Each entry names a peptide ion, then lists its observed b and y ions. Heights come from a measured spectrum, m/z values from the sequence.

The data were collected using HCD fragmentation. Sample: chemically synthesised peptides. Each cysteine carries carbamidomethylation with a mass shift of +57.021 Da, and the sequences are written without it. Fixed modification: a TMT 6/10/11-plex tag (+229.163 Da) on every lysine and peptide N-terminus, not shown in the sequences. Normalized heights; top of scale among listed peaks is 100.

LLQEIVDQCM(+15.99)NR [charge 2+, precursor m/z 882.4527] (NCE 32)
1475.744   1 (b10)
1421.651   18 (y11)
1328.708   6 (b9)
1308.567   14 (y10)
1180.509   11 (y9)
1168.677   14 (b8)
1051.466   11 (y8)
1040.619   100 (b7)
938.382   12 (y7)
925.592   32 (b6)
839.313   11 (y6)
826.524   40 (b5)
724.286   63 (y5)
713.440   50 (b4)
596.228   3 (y4)
584.397   33 (b3)
456.338   55 (b2)
436.197   2 (y3)
343.254   76 (b1)
289.162   7 (y2)
175.119   16 (y1)

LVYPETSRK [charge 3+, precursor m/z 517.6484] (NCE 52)
1109.615   2 (y7)
946.552   9 (y6)
831.481   4 (b5)
720.457   2 (y4)
619.409   2 (y3)
605.386   35 (b3)
473.780   5 (y6++)
442.323   88 (b2)
376.276   39 (y1)
360.732   4 (y4++)
343.254   100 (b1)
310.208   1 (y3++)
266.692   2 (y2++)

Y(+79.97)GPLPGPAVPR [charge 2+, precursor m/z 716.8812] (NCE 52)
960.562   3 (y10)
903.541   3 (y9)
894.432   25 (b6)
837.411   3 (b5)
740.358   69 (b4)
693.404   28 (y7)
627.274   25 (b3)
596.352   9 (y6)
539.330   11 (y5)
530.221   84 (b2)
473.200   63 (b1)
442.277   3 (y4)
371.240   8 (y3)
272.172   68 (y2)
175.119   100 (y1)

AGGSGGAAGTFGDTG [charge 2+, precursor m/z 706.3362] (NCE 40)
1235.585   2 (b13)
1063.537   2 (b11)
916.469   18 (b10)
815.421   39 (b9)
758.399   45 (b8)
687.362   100 (b7)
616.325   71 (b6)
559.304   16 (b5)
502.282   12 (b4)
496.204   2 (y5)
415.250   9 (b3)
358.229   9 (b2)
301.207   21 (b1)
177.087   21 (y2)

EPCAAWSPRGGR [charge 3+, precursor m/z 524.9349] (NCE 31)
1031.482   4 (b7)
944.450   6 (b6)
886.464   2 (y8)
815.427   4 (y7)
758.370   48 (b5)
699.843   10 (b11++)
687.333   28 (b4)
642.821   5 (b9++)
629.348   6 (y6)
616.296   14 (b3)
607.796   100 (y11++)
559.270   3 (y10++)
542.316   8 (y5)
479.254   4 (y9++)
456.266   4 (b2)
443.736   5 (y8++)
408.217   7 (y7++)
359.213   40 (b1)
315.178   5 (y6++)
289.162   6 (y3)
271.662   10 (y5++)
175.119   17 (y1)

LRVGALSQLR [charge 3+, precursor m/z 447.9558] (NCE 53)
843.505   5 (y8)
744.436   10 (y7)
726.482   7 (b5)
687.415   5 (y6)
655.445   10 (b4)
616.378   9 (y5)
503.294   31 (y4)
499.355   3 (b2)
463.803   5 (b7++)
420.287   9 (b6++)
416.262   8 (y3)
363.745   21 (b5++)
343.254   40 (b1)
328.226   13 (b4++)
288.203   16 (y2)
250.181   15 (b2++)
175.119   100 (y1)

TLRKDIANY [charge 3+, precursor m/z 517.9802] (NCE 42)
685.930   8 (b8++)
628.908   15 (b7++)
611.361   15 (y8++)
600.403   31 (b3)
593.390   15 (b6++)
536.848   100 (b5++)
479.334   8 (b4++)
444.302   69 (b2)
331.218   85 (b1)
300.705   31 (b3++)
296.124   15 (y2)
182.081   46 (y1)

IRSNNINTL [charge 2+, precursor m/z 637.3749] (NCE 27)
571.828   100 (b8++)
521.304   67 (b7++)
464.282   22 (b6++)
407.740   11 (b5++)
233.150   22 (y2)

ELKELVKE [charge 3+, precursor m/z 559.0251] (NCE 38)
1170.750   7 (b6)
1071.681   7 (b5)
958.597   6 (b4)
846.513   17 (y5)
717.471   30 (y4)
658.931   61 (y7++)
604.387   44 (y3)
602.389   28 (y6++)
585.879   63 (b6++)
536.344   93 (b5++)
505.318   68 (y2)
479.802   100 (b4++)
472.297   22 (b2)
415.281   33 (b3++)
359.213   75 (b1)
148.060   1 (y1)

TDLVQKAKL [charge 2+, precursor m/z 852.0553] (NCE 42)
1372.893   4 (y8)
1257.866   8 (y7)
1214.751   8 (b7)
1144.782   12 (y6)
1143.714   12 (b6)
1045.713   12 (y5)
917.655   14 (y4)
786.456   20 (b5)
686.950   3 (y8++)
658.397   27 (b4)
629.437   8 (y7++)
607.879   2 (b7++)
572.895   3 (y6++)
572.361   3 (b6++)
560.397   19 (y3)
559.329   42 (b3)
523.360   3 (y5++)
489.360   16 (y2)
459.331   4 (y4++)
446.245   100 (b2)
331.218   12 (b1)

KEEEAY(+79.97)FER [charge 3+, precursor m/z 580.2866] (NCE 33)
1152.425   3 (y8)
1023.382   6 (y7)
894.339   8 (y6)
782.870   91 (b8++)
765.297   19 (y5)
718.349   35 (b7++)
694.260   4 (y4)
644.815   72 (b6++)
523.300   47 (b5++)
487.782   43 (b4++)
451.230   6 (y3)
423.260   45 (b3++)
358.739   41 (b2++)
304.162   4 (y2)
294.218   17 (b1++)
226.119   3 (y3++)
175.119   100 (y1)